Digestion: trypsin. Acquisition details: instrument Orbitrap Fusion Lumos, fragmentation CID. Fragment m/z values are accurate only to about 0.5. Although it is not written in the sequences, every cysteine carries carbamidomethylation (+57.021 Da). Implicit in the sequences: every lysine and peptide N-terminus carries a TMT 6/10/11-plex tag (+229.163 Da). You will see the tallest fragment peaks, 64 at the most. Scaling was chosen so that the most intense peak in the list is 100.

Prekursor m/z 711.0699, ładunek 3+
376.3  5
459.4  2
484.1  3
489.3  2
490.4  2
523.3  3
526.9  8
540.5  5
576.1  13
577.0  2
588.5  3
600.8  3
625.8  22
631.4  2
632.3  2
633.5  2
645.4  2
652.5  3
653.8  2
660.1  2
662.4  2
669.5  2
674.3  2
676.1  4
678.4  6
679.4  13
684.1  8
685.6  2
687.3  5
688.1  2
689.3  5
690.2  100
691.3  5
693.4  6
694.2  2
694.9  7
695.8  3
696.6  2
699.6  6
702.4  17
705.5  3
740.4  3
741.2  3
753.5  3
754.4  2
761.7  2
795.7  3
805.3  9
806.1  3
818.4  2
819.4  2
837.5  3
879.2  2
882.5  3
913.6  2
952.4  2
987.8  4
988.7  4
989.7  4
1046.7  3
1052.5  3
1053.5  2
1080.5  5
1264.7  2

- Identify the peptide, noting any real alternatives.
  #1 SKYEIAVETEM[+15.9949]K (prob. 0.99)

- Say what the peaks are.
  376.3 y1, 523.3 y2, 526.9 y7++, 576.1 b6++, 625.8 b7++, 652.5 y3, 690.2 b8++, 740.4 b9++, 753.5 y4, 805.3 b10++, 819.4 b3-H2O, 837.5 b3, 882.5 y5, 1052.5 y7, 1053.5 y7 isotope

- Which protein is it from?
  Replication factor C subunit 1 (RFC1, P35251), residues 487 to 498.

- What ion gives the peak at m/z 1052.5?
  The peak at m/z 1052.5 is assigned to y7, which represents the last 7 residues (AVETEMK), charge 1+.

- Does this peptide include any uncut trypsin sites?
  After K2; 1 in total.

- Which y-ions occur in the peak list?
  y1, y2, y3, y4, y5 and y7.